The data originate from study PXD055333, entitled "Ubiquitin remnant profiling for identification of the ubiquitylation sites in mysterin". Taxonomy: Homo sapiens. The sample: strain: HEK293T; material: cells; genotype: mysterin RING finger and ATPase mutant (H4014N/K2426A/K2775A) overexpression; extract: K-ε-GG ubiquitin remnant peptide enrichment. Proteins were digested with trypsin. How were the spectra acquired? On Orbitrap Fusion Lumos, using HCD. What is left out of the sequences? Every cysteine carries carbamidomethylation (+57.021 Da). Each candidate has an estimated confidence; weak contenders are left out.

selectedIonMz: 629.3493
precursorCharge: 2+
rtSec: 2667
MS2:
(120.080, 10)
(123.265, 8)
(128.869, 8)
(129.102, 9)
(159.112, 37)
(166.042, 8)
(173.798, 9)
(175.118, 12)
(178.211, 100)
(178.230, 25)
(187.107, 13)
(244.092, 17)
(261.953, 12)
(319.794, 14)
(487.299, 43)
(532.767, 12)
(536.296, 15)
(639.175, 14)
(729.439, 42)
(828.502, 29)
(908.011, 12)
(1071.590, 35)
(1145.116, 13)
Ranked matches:
1. SVDQVK[GG]AQLR (secure, 99%)
Modifications: a diglycine remnant of ubiquitin on K6; Precursor error: +0.3 ppm; Matched intensity: 49%; From protein: Beta-1,4-glucuronyltransferase 1 (B4GAT1, O43505); Location: 55-64; Species: Homo sapiens; Order taken from the database: S1-V2, D3-Q4, A7-L9
Assignments:
y1: 175.118
y4: 487.299
y5: 729.439
y6: 828.502
y8: 1071.590
y8²⁺: 536.296
b2: 187.107
a2: 159.112
int. DQ: 244.092